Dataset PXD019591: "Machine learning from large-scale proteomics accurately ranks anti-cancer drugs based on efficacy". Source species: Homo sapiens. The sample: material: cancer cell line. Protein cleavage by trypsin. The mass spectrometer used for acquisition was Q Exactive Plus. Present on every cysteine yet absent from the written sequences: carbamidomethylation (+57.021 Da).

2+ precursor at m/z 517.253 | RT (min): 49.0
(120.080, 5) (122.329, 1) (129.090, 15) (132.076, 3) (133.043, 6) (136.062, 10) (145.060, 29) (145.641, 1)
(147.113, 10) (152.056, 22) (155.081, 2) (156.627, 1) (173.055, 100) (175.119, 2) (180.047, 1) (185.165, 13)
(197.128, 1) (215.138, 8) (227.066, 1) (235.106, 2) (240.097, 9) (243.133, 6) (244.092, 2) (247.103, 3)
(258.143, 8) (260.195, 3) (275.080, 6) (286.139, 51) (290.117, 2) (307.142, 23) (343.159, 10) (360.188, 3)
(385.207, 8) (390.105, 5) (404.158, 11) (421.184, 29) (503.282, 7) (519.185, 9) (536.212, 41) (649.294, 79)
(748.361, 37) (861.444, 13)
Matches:
1. (+43.01)-ELVLDNCK: highly likely
Elemental formula: C42H72N12O16S
Calculated monoisotopic mass: 1032.4910 Da
Cleavages seen: 7 of 7
Observed mass: 1032.491 Da
Order taken from the database: none
Peaks accounted for:
b1: 173.055
y5: 649.294
b2: 286.139
y4: 536.212
y6: 748.361
y3: 421.184
a1: 145.060
y2: 307.142
y7: 861.444
y3-NH3: 404.158
internal-LDN: 343.159
y1: 147.113
y4-NH3: 519.185
b3: 385.207
a2: 258.143
internal-NC: 275.080
immonium C(cam): 133.043
internal-DNC: 390.105
y2-NH3: 290.117